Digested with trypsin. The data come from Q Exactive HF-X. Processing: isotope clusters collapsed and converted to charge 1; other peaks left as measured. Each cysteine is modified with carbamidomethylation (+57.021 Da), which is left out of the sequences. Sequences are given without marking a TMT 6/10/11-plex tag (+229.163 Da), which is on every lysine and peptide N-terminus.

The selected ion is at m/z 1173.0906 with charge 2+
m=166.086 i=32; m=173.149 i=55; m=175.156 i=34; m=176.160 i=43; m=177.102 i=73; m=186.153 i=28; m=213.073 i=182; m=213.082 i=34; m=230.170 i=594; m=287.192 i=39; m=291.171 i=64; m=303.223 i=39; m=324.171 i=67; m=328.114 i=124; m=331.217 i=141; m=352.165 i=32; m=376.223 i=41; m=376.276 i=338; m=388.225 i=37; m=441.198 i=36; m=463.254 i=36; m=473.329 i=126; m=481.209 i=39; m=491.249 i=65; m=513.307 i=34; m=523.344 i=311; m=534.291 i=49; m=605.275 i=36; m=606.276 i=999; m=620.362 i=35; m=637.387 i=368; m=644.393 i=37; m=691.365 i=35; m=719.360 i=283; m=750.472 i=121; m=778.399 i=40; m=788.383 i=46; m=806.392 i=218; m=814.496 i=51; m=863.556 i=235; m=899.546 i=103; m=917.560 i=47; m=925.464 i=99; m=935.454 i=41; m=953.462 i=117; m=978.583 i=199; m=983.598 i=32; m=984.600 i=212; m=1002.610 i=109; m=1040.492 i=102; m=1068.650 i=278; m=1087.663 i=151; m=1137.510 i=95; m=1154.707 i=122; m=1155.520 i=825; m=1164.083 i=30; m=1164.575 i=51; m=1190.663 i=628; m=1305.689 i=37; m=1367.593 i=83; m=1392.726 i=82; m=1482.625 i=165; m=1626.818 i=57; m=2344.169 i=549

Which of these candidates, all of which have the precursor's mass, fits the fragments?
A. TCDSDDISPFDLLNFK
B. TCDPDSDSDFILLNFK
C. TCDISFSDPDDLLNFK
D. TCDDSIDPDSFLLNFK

TCDISFSDPDDLLNFK, labeled C.

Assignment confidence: almost certain, 99%
Fragment annotation: [(230.170, "whole tag"), (303.223, "a(1)"), (328.114, "DPD internal"), (331.217, "b(1)"), (376.276, "y(1)"), (441.198, "PDDL internal"), (463.254, "a(2)"), (491.249, "b(2)"), (523.344, "y(2)"), (606.276, "b(3)"), (620.362, "y(3)-17"), (637.387, "y(3)"), (691.365, "a(4)"), (719.360, "b(4)"), (750.472, "y(4)"), (778.399, "a(5)"), (788.383, "b(5)-18"), (806.392, "b(5)"), (863.556, "y(5)"), (925.464, "a(6)"), (935.454, "b(6)-18"), (953.462, "b(6)"), (978.583, "y(6)"), (1040.492, "b(7)"), (1137.510, "b(8)-18"), (1155.520, "b(8)"), (1164.083, "prec-18(2+)"), (1164.575, "prec-17(2+)"), (1190.663, "y(8)"), (1305.689, "y(9)"), (1367.593, "b(10)"), (1392.726, "y(10)"), (1482.625, "b(11)"), (1626.818, "y(12)")]